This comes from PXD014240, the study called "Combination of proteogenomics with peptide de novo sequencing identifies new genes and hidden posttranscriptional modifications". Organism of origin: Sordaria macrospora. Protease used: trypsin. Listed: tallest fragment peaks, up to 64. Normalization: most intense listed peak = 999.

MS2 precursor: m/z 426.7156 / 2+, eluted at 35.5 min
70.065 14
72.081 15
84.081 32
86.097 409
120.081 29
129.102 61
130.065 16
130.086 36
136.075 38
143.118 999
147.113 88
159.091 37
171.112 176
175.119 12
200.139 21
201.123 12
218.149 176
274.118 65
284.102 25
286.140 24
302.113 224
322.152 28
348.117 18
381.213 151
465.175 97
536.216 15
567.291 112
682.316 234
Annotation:
m/z 147.113: y1 +K
m/z 218.149: y2 +A
m/z 381.213: y3 +Y
m/z 567.291: y4 +W
m/z 682.316: y5 +D
m/z 171.112: b2 +GL
m/z 286.140: b3 +D
m/z 129.102: y1-H2O
m/z 130.086: y1-NH3
m/z 200.139: y2-H2O
m/z 201.123: y2-NH3
m/z 143.118: a2
m/z 274.118: int(DW-CO)
m/z 302.113: int(DW)
m/z 465.175: int(DWY)
m/z 536.216: int(DWYA)
m/z 84.081: imm. K-NH3
m/z 86.097: imm. L/I
m/z 136.075: imm. Y
m/z 159.091: imm. W
Sequence: GLDWYAK (confidence 0.99)
Elemental formula: C41H57N9O11
Mass error: -1.3 ppm
Share of listed intensity explained: 95%
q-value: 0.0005
From protein: Beta-xylanase (SMACR_08023, A0A8S8ZT13)
Location: 38-44
Taxon: Sordaria macrospora
Stretches of unproven order: G1-L2